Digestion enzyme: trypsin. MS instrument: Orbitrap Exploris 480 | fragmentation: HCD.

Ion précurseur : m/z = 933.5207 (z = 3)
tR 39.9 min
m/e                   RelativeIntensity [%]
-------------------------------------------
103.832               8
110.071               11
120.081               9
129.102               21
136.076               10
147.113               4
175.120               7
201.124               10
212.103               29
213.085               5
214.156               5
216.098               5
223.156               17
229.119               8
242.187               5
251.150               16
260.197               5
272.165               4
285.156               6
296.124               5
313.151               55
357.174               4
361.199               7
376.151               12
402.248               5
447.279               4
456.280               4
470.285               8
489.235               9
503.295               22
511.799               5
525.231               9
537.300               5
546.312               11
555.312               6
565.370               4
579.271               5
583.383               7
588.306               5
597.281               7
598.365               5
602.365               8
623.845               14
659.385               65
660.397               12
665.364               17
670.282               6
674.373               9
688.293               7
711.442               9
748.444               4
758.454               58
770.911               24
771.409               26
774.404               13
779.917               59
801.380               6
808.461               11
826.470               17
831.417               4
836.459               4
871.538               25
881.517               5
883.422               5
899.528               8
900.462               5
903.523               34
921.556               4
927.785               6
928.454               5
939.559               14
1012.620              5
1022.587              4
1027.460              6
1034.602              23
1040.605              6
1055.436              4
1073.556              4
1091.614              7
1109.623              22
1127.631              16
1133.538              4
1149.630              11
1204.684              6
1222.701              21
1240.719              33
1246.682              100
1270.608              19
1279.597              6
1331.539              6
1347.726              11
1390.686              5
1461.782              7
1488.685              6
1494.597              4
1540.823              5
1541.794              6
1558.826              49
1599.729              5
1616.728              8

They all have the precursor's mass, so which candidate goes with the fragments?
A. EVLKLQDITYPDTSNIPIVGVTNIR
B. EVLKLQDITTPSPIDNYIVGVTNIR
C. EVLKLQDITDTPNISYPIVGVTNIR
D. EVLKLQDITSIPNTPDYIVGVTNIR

Answer: D (EVLKLQDITSIPNTPDYIVGVTNIR).

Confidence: high, 99%
Fragment matches:
mz,ion
175.120,y(1)
402.248,y(3)
503.295,y(4)
602.365,y(5)
659.385,y(6)
758.454,y(7)
871.538,y(8)
1034.602,y(9)
1149.630,y(10)
1246.682,y(11)
623.845,y(11) 2+
1347.726,y(12)
674.373,y(12) 2+
1461.782,y(13)
1558.826,y(14)
779.917,y(14) 2+
836.459,y(15) 2+
229.119,b(2)
583.383,b(5)
711.442,b(6)
826.470,b(7)
939.559,b(8)
470.285,b(8) 2+
1040.605,b(9)
1127.631,b(10)
1240.719,b(11)
665.364,y(12)-H2O 2+
1540.823,y(14)-H2O
1541.794,y(14)-NH3
770.911,y(14)-H2O 2+
771.409,y(14)-NH3 2+
565.370,b(5)-H2O
808.461,b(7)-H2O
1022.587,b(9)-H2O
511.799,b(9)-H2O 2+
1109.623,b(10)-H2O
555.312,b(10)-H2O 2+
1222.701,b(11)-H2O
201.124,a(2)
212.103,internal-PN
216.098,internal-NT
242.187,internal-LK
313.151,internal-PNT
376.151,internal-PDY
489.235,internal-PDYI
525.231,internal-PNTPD
588.306,internal-PDYIV
688.293,internal-PNTPDY
136.076,Y immonium